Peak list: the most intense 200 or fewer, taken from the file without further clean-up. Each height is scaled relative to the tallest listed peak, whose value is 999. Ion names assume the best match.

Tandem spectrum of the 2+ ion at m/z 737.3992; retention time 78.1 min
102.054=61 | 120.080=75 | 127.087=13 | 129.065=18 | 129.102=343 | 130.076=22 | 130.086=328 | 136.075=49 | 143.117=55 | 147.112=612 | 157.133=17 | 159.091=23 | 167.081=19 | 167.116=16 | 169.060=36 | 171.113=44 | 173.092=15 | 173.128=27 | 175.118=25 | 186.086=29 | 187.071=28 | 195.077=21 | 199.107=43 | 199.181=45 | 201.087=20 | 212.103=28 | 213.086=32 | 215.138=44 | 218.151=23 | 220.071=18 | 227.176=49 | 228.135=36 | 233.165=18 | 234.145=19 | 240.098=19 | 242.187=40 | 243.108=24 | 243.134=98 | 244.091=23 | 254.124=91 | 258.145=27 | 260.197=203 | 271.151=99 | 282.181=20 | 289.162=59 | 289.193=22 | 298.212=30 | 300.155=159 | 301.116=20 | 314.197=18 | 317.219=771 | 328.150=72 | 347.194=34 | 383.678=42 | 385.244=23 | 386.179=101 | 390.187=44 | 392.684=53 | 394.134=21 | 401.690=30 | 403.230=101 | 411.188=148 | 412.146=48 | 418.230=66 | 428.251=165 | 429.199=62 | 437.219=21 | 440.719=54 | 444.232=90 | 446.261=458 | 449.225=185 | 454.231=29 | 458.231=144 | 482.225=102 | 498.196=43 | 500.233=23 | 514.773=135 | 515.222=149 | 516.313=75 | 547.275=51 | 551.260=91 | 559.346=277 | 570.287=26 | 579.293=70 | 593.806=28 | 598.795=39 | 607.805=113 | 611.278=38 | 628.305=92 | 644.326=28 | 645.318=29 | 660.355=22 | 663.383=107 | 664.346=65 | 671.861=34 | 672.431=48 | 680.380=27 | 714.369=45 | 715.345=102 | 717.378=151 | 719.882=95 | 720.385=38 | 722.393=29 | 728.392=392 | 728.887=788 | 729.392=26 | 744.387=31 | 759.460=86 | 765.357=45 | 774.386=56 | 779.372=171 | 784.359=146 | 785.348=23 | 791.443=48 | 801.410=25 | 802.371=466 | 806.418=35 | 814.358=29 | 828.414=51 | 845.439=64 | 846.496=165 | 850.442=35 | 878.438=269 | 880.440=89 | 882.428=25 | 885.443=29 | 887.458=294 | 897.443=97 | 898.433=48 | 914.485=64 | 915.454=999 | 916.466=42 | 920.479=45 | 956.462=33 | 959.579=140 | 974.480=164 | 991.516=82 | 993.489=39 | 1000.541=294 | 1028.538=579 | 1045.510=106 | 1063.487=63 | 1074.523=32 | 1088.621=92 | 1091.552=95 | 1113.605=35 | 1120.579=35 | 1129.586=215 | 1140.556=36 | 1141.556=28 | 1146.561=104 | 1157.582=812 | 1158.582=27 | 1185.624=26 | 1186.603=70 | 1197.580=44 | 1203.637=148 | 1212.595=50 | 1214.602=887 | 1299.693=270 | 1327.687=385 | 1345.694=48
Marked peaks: immonium E 102.054, y1-H2O 129.102, y1-NH3 130.086, y1 147.112, int. EG-H2O 169.060, int. EG 187.071, int. II-CO 199.181, int. EL-CO 215.138, int. II 227.176, y2-H2O 242.187, int. EL 243.134, b2-NH3 254.124, y2 260.197, b2 271.151, y3 317.219, b3 386.179, b7-H2O++ 392.684, b7++ 401.690, y4-H2O 428.251, y4 446.261, b8-H2O++ 449.225, b8++ 458.231, b4-NH3 498.196, b9++ 514.773, b4 515.222, y5 559.346, b10-H2O++ 570.287, b10++ 579.293, b11-H2O++ 598.795, b11++ 607.805, b5-NH3 611.278, b5 628.305, b12++ 664.346, y12-NH3++ 671.861, y6 672.431, y12++ 680.380, b6 715.345, parent-H2O++ 728.392, parent-NH3++ 728.887, parent-NH3++ isotope 729.392, y7 759.460, b7-H2O 784.359, b7-NH3 785.348, b7 802.371, y8 846.496, a8 887.458, b8-H2O 897.443, b8-NH3 898.433, b8 915.454, b8 isotope 916.466, y9 959.579, a9 1000.541, b9 1028.538, y10 1088.621, a10 1129.586, b10-NH3 1140.556, b10-NH3 isotope 1141.556, b10 1157.582, b10 isotope 1158.582, a11 1186.603, b11-NH3 1197.580, y11 1203.637, b11 1214.602, a12 1299.693, b12 1327.687
Best hit: NRDELSSIIEGLK (secure, 99%)
Modified residues: none | Calculated monoisotopic mass: 1472.7835 Da | Error: +0.3 ppm | Explained intensity: 72% | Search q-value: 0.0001 | Protein match: Cyanobacterial aminoacyl-tRNA synthetase CAAD domain-containing protein (KIW84_023003, A0A9D4YDW2) | Position in protein: 260-272 | Taxon: Pisum sativum | Measured neutral mass: 1472.784 Da | Stretches of unproven order: none
Looks chimeric with: LGEHNIDVLEGNEQFINAAK (3+, m/z 737.71): b2 171.113, y2 218.151, b3 300.155, y4 403.230, y5 516.313, b5 551.260, y6 663.383, b7 779.372, y7 791.443, b8 878.438, y8 920.479, b9 991.516, y10 1091.552

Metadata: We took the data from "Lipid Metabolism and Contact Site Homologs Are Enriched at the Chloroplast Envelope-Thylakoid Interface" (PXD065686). Organism: Lathyrus oleraceus. Conditions of this sample: material: chloroplast membrane fraction; extract: sucrose gradient membrane fraction, in-gel tryptic digest. The sample was digested using trypsin. Instrument for these spectra: Orbitrap Eclipse.